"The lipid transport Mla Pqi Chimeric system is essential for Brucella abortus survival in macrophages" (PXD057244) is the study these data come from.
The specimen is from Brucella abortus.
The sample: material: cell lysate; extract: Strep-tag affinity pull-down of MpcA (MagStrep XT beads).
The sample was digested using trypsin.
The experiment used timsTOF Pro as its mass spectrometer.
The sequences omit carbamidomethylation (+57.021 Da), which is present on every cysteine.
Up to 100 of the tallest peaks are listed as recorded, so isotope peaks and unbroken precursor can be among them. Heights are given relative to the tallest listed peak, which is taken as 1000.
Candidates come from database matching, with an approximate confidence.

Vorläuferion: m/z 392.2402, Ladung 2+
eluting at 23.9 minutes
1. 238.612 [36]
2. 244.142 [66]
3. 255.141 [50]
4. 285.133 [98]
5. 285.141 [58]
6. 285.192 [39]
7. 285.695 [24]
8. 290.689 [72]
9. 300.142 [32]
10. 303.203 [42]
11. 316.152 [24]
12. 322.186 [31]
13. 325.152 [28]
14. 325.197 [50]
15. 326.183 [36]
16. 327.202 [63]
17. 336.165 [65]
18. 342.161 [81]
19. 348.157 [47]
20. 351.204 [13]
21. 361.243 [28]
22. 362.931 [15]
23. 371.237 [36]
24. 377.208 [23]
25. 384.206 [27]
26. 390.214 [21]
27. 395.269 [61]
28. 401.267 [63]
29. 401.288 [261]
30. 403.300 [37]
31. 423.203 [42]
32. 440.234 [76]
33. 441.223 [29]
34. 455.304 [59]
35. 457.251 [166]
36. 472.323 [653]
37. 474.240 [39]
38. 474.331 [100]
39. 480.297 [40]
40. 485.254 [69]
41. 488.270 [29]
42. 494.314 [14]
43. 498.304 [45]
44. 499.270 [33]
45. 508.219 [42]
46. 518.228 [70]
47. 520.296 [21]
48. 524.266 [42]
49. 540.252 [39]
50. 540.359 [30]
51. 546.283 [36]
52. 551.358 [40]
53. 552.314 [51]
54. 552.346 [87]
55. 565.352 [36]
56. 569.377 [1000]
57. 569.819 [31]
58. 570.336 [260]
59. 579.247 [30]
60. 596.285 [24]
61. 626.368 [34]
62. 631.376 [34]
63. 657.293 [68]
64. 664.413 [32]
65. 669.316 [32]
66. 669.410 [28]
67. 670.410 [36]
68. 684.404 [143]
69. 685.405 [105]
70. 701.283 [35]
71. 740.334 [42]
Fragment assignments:
285.192	y5++
285.695	y5++ 13C
401.288	y3+
455.304	y4-NH3+
472.323	y4+
552.346	y5-NH3+
569.377	y5+
684.404	y6+
685.405	y6+ 13C
Ranked matches:
#1 VDPALLR: strong
PTMs: none | Monoisotopic mass: 782.4650 Da | Mass error: +1.0 ppm | Intensity explained: 44% | Cleavages seen: 4 of 6 | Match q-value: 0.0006 | Residues the ladder does not order: L5-R7